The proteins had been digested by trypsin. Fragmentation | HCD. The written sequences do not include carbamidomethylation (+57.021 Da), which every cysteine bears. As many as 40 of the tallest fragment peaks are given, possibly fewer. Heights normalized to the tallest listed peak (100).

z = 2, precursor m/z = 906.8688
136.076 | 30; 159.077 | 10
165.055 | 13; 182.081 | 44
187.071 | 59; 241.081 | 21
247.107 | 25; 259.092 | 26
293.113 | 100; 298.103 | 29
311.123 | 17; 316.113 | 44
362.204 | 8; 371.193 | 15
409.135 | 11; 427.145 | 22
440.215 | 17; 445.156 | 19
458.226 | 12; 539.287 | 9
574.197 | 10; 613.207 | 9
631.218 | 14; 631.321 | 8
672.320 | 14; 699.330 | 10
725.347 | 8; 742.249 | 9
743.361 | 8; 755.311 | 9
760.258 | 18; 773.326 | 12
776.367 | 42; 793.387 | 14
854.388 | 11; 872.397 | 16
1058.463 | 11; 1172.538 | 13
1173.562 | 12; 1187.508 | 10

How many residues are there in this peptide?
17 residues.

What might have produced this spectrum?
VGVDSVDAEGEEEGEEY
Chance of being right: 0.99
Lower-ranked matches: -

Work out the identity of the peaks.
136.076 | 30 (imm(Y)); 159.077 | 10 (internal DA-CO)
165.055 | 13 (unknown); 182.081 | 44 (y1)
187.071 | 59 (internal DA); 241.081 | 21 (internal EE-H2O)
247.107 | 25 (unknown); 259.092 | 26 (internal EE)
293.113 | 100 (y2-H2O); 298.103 | 29 (internal DAE-H2O)
311.123 | 17 (y2); 316.113 | 44 (internal DAE)
362.204 | 8 (unknown); 371.193 | 15 (b4)
409.135 | 11 (unknown); 427.145 | 22 (unknown)
440.215 | 17 (b5-H2O); 445.156 | 19 (internal EGEE)
458.226 | 12 (b5); 539.287 | 9 (b6-H2O)
574.197 | 10 (unknown); 613.207 | 9 (unknown)
631.218 | 14 (unknown); 631.321 | 8 (unknown)
672.320 | 14 (b7); 699.330 | 10 (unknown)
725.347 | 8 (b8-H2O); 742.249 | 9 (unknown)
743.361 | 8 (b8); 755.311 | 9 (unknown)
760.258 | 18 (unknown); 773.326 | 12 (unknown)
776.367 | 42 (unknown); 793.387 | 14 (unknown)
854.388 | 11 (b9-H2O); 872.397 | 16 (b9)
1058.463 | 11 (b11); 1172.538 | 13 (unknown)
1173.562 | 12 (unknown); 1187.508 | 10 (b12)

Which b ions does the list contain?
b4, b5, b7, b8, b9, b11 and b12.

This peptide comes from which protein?
Tubulin alpha chain (tba-2, A0A2B4RNK5), residues 435 to 451; it is shared, with other genes numbering 1.

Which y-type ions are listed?
y1 and y2.